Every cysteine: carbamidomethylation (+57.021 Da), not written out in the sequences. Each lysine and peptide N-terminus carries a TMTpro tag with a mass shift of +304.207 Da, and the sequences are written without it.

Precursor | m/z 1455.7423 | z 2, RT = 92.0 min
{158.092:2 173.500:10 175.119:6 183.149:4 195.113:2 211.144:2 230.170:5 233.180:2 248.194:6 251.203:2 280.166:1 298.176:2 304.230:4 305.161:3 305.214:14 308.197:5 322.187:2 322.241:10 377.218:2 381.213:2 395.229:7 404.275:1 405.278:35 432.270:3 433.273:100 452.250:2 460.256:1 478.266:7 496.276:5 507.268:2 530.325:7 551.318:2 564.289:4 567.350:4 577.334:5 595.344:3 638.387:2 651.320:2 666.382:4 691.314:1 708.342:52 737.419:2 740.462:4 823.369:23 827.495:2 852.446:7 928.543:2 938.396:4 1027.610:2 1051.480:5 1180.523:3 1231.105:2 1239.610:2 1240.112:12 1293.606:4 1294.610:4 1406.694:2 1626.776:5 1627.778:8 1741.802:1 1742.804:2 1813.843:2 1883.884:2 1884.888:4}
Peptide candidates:
#1 QPPLSTVAADGYILELDDGSGGQFR (confident, 99%)
PTMs: only the fixed ones
Precursor mass error: -1.1 ppm
Explained intensity: 78%
Taxon: Rattus norvegicus
Peak identities: 158.092 -> y1-NH3, 175.119 -> y1, 183.149 -> int(PL-CO), 195.113 -> int(PP), 211.144 -> int(PL), 280.166 -> int(PLS-H2O), 298.176 -> int(PLS), 305.161 -> y2-NH3, 305.214 -> cleaved tag, 308.197 -> int(PPL), 322.187 -> y2, 395.229 -> int(PPLS), 405.278 -> a1, 433.273 -> b1, 496.276 -> int(PPLST), 507.268 -> y4, 530.325 -> b2, 564.289 -> y5, 595.344 -> int(PPLSTV), 651.320 -> y6, 691.314 -> y7-NH3, 708.342 -> y7, 740.462 -> b4, 823.369 -> y8, 827.495 -> b5, 928.543 -> b6, 938.396 -> y9, 1027.610 -> b7, 1051.480 -> y10, 1180.523 -> y11, 1231.105 -> y24-NH3 2+, 1239.610 -> y24 2+, 1293.606 -> y12, 1294.610 -> y12 M+1, 1406.694 -> y13, 1626.776 -> y15, 1627.778 -> y15 M+1, 1741.802 -> y16, 1742.804 -> y16 M+1, 1883.884 -> y18, 1884.888 -> y18 M+1

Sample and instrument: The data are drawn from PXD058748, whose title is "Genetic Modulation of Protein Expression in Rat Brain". The sample was taken from Rattus norvegicus. Conditions of this sample: material: whole brain. The peptides come from proteins digested with trypsin. Setup: Orbitrap Fusion, HCD.